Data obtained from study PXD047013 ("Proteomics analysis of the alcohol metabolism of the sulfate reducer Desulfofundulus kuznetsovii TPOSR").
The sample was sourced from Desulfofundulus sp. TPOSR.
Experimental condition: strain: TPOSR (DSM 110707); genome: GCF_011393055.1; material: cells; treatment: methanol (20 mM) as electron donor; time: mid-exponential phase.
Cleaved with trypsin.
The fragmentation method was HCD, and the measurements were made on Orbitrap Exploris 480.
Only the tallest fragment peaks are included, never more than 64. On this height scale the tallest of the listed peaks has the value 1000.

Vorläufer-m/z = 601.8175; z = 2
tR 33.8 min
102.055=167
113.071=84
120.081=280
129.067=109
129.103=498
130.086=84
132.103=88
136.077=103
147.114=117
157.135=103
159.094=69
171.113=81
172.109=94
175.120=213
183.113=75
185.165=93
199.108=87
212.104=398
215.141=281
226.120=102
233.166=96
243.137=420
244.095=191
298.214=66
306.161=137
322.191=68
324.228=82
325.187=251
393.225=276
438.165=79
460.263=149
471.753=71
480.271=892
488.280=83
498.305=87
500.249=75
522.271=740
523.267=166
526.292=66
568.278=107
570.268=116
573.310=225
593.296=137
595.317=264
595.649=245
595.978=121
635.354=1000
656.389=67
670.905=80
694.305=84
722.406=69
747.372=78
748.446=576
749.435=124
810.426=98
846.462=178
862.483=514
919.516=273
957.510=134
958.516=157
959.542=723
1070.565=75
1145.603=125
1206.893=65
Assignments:
mz,ion
175.120,y1+
322.191,y2+
393.225,y3+
522.271,y4+
635.354,y5+
748.446,y6+
862.483,y7+
959.542,y8+
480.271,y8++
129.067,b2+
244.095,b3+
568.278,b6+
471.753,y8-NH3++
438.165,b5-NH3+
593.296,precursor-NH3++
212.104,int. PN
215.141,int. LE-CO
243.137,int. LE
325.187,int. PNL
102.055,Imm-E
120.081,Imm-F
Peptide call: AGDPNLLEAFR
Assignment confidence: 0.65
Next best: AGDPNLIEAFR, 0.35
The sequence fits with Ile and with Leu.